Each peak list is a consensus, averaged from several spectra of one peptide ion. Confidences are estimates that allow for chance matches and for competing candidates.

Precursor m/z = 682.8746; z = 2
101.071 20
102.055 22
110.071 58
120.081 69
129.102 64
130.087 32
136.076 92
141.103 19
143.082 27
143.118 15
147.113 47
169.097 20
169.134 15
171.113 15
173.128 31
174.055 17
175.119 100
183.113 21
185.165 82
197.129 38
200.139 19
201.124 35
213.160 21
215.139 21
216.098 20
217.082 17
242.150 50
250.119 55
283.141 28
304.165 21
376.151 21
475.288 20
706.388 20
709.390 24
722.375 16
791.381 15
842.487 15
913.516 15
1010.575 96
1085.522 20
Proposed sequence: IVDTNISFTNLK [probable]
Mods: none
Calculated mass: 1363.7347 Da
Share of listed intensity explained: 27%
Bond coverage: 4 of 11
Taxon: Escherichia coli
Stretches of unproven order: I1-V2, D3-I6, S7-F8, T9-L11
Marked peaks: 120.081 -> F immonium, 129.102 -> y1-H2O, 130.087 -> y1-NH3, 147.113 -> y1, 185.165 -> a2, 213.160 -> b2, 475.288 -> y4, 709.390 -> y6

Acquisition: The origin of the sample is Escherichia coli. Note that fragmentation was by HCD.